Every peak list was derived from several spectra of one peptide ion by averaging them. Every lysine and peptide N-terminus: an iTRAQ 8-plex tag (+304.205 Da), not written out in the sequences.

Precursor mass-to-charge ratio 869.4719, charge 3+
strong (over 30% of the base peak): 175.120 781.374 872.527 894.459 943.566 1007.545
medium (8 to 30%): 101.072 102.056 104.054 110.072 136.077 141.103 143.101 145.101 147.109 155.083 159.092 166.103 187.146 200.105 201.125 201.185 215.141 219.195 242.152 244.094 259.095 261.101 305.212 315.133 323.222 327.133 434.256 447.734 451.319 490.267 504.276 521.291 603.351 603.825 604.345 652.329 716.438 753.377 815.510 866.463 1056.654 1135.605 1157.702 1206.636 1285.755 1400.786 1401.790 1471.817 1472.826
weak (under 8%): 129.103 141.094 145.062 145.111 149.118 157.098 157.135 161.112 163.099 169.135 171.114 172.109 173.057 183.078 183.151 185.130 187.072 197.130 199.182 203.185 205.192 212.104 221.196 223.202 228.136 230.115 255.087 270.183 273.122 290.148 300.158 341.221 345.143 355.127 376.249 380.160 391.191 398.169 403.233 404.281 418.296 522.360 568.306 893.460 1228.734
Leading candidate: ESMEIIQAN(+0.98)GATLAGVLISLDR
Assignment confidence: 0.99
Next best: none in contention
PTMs: deamidation on N9
Chemical formula: C105[13C]7H192N29[15N]O38S
Monoisotopic mass: 2605.3940 Da
Protein: Orotate phosphoribosyltransferase (pyrE, P0A7E3)
Order not fixed by the main ion series: none
What each peak is:
y1	175.120
y2	290.148
y3	403.233
y4	490.267
y5	603.351
y6	716.438
y7	815.510
y8	872.527
y9	943.566
y10	1056.654
y11	1157.702
y12	1228.734
y13	1285.755
y14	1400.786
y15	1471.817
b1	434.256
b2	521.291
b3	652.329
b4	781.374
b5	894.459
b6	1007.545
b7	1135.605
b8	1206.636
y2-NH3	273.122
a4	753.377
a5	866.463
int GV-CO	129.103
int N(+0.98)G-CO	145.062
int GV	157.098
int LA-CO	157.135
int QA-CO	172.109
int N(+0.98)G	173.057
int LA	185.130
int AN(+0.98)	187.072
int TL-CO	187.146
int TL-H2O	197.130
int QA	200.105
int IS	201.125
int GAT-H2O	212.104
int TL	215.141
int AGV	228.136
int GAT	230.115
int IQ	242.152
int AN(+0.98)G	244.094
int GVL	270.183
int QAN(+0.98)	315.133
int LAGV	341.221
int N(+0.98)GAT	345.143
imm(Q)	101.072
imm(E)	102.056
imm(M)	104.054
intact tag	305.212
y5 M+1	604.345
y14 M+1	1401.790
y15 M+1	1472.826

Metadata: The sample was sourced from Escherichia coli. The peptide ions were fragmented by HCD.